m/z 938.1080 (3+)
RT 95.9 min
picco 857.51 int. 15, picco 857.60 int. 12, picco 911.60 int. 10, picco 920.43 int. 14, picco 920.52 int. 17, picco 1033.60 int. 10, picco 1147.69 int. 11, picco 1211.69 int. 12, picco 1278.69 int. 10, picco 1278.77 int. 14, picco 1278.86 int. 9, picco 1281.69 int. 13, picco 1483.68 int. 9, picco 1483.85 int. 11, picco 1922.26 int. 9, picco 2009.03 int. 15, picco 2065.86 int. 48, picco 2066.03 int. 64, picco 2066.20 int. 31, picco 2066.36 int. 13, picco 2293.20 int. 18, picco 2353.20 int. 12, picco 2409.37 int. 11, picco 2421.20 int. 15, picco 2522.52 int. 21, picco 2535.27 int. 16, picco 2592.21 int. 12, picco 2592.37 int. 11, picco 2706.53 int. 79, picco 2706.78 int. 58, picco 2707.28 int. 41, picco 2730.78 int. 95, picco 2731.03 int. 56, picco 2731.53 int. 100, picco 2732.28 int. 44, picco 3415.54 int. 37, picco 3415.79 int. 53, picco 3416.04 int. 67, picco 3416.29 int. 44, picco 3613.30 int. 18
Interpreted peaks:
857.51 y7
1281.69 y10 +C[Carbamidomethyl]YT
1483.85 y12 +SD
2009.03 y17
2066.03 y18 +G
1033.60 y18 2+
2293.20 y20 +NI
1211.69 y21 2+ +E
2535.27 y22 +L
2592.21 y23 +G
Sequence: [Carbamidomethyl]-YGLENIGHFGLASDC[Carbamidomethyl]YTHFTSPIR (unlikely)
Observed mass: 2811.302 Da

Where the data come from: The study's record names Mycoplasmoides genitalium G37 and Mycoplasma mycoides subsp. capri str. GM12. Conditions of this sample: strain: JCVI-Syn3A; material: membrane-enriched cell fraction; genotype: synthetic minimal genome; medium: SP4 medium with 3 mg/mL maltose; time: stationary phase; extract: trypsin/Lys-C digest, C18 cleanup. The digest was prepared with trypsin. The measurements were made on LTQ Orbitrap Velos Pro. Fragment masses are of low resolution, good to about 0.5 m/z.